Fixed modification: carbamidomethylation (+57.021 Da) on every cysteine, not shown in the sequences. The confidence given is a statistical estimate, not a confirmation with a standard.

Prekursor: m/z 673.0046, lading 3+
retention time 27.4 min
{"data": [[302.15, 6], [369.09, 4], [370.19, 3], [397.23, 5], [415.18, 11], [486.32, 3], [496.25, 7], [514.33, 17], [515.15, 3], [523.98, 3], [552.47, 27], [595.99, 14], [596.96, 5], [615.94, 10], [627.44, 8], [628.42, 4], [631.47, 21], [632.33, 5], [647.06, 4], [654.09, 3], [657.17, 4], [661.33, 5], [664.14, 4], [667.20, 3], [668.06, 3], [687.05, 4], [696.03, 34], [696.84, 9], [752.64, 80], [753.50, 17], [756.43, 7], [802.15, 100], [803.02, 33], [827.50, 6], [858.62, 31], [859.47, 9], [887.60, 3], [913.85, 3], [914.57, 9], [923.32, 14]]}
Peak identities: 523.98 y9(2+), 552.47 y10(2+), 595.99 y11(2+), 631.47 y12(2+), 696.03 y13(2+), 752.64 y14(2+), 802.15 y15(2+), 858.62 y16(2+), 923.32 y17(2+), 615.94 y17(3+), 302.15 b3, 415.18 b4, 514.33 b5, 627.44 b6, 756.43 b7, 827.50 b8, 397.23 b4-H2O, 914.57 b9 or y8-NH3, 515.15 b5+i, 628.42 b6+i
Assignment: GDEIVIEASGDDEKLAVEK (secure, 99%)
Modifications: none; Monoisotopic mass: 2015.9899 Da; Share of listed intensity explained: 76%; Bond coverage: 9 of 18; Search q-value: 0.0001

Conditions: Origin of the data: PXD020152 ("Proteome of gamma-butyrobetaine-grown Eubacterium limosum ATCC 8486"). The sample analysed here came from Eubacterium limosum. Experimental condition: strain: ATCC 8486; genome: CP019962.1; material: cells; treatment: gamma-butyrobetaine as growth substrate; dose: 50 mM; medium: defined anaerobic low salt medium. Enzyme: trypsin. Analysis was carried out on Orbitrap Fusion. Expect fragment mass errors of up to 0.5 m/z.